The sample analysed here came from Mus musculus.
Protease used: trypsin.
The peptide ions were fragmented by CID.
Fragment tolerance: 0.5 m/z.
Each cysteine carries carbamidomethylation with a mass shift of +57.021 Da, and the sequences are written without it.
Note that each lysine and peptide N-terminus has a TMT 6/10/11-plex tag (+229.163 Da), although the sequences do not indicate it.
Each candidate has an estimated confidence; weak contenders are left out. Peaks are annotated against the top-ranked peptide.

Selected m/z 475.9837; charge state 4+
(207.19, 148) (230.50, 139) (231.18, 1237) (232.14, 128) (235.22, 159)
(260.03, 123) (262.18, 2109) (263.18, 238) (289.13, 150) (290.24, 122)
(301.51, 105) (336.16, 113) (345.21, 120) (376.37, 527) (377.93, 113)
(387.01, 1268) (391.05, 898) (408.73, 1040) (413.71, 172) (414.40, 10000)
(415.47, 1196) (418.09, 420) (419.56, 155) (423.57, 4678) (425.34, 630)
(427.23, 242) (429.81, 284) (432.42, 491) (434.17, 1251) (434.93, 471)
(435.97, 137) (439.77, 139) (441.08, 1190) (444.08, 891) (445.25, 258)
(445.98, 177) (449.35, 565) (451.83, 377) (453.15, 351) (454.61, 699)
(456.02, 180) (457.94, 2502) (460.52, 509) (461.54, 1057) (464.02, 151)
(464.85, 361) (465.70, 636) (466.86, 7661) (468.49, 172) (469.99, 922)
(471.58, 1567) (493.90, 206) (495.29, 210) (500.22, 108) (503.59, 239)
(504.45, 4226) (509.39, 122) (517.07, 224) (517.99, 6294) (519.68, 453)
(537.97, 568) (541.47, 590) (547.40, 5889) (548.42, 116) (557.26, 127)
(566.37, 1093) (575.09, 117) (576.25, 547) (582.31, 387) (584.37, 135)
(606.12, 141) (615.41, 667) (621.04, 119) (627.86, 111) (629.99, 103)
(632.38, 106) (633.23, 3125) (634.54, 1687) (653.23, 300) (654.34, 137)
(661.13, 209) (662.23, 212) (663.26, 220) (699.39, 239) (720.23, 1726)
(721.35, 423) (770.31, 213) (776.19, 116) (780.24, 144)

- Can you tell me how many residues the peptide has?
  Its length is 14 residues.

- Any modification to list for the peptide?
  None to report.

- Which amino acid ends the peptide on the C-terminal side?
  Arginine (R).

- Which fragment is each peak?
  y2 (262.18), y3 (391.05), y5 (633.23), y6 (770.31), y7(2+) (434.17), y9(2+) (519.68), b7(2+) (517.99), b8(2+) (566.37), b9(3+) (423.57), b10(2+) (699.39), b10(3+) (466.86), b12(3+) (547.40), y4 or b11(3+) (504.45), p-H2O(4+) (471.58)

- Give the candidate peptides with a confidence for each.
  1) RCTSEGNPHELESR - 99%